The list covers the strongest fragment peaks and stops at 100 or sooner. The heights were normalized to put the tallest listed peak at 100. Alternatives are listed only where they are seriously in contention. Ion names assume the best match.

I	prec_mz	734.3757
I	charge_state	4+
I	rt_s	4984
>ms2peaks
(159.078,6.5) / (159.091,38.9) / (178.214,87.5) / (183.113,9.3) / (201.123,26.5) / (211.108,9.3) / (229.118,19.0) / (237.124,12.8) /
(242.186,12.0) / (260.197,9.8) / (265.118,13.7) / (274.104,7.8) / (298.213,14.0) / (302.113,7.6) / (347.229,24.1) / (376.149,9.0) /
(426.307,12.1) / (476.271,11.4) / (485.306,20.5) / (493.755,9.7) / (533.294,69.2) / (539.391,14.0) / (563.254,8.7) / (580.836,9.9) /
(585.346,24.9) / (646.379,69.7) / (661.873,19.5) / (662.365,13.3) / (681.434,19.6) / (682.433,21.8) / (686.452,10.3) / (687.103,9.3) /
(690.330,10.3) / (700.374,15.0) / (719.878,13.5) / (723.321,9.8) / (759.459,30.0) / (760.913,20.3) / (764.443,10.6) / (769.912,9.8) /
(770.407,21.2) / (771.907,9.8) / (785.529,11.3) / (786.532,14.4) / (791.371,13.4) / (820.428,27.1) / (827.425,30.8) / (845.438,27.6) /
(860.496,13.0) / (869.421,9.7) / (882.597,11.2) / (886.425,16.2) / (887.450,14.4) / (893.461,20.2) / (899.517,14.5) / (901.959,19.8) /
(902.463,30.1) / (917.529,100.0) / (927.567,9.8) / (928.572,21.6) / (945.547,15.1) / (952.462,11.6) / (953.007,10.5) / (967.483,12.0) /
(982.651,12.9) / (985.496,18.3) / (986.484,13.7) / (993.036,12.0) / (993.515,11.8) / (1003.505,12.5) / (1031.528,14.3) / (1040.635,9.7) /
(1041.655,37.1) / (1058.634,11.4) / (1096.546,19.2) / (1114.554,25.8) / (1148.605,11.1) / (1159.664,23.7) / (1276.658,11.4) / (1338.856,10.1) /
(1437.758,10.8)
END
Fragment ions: {"260.197": "y2", "347.229": "y3", "476.271": "y4", "533.294": "y5", "646.379": "y6", "759.459": "y7", "860.496": "y8", "917.529": "y9", "1159.664": "y10", "661.873": "y11 2+", "1437.758": "y12", "769.912": "y13 2+", "820.428": "y14 2+", "901.959": "y15 2+", "229.118": "b2", "845.438": "b7", "1031.528": "b8", "242.186": "y2-H2O", "899.517": "y9-H2O", "211.108": "b2-H2O", "827.425": "b7-H2O", "1114.554": "b9-H2O", "690.330": "b11-NH3 2+", "201.123": "a2", "159.078": "internal GT", "237.124": "internal TY-CO", "265.118": "internal TY", "274.104": "internal GES", "302.113": "internal DW", "376.149": "internal PYD", "159.091": "W immonium", "902.463": "y15 2+ iso1"}
Candidate peptides: {"EVIKPYDWTYTTDYK[GG]GTLLGESLK": "99%"}
Modifications: a diglycine remnant of ubiquitin on K15; Formula: C135H204N30O43; Calculated monoisotopic mass: 2933.4699 Da; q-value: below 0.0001; Source protein: TIP41-like protein (TIPRL, O75663); Location: 103-126; Residues the ladder does not order: E1-V2, I3-D7, L23-K24

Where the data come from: The material is from Homo sapiens. Recorded for this sample: strain: HEK293T; material: cells; genotype: mysterin ATPase mutant (K2426A/K2775A) overexpression; extract: K-ε-GG ubiquitin remnant peptide enrichment. Proteins were cut into peptides with trypsin. The spectra come from Orbitrap Fusion Lumos, and fragmentation was by HCD.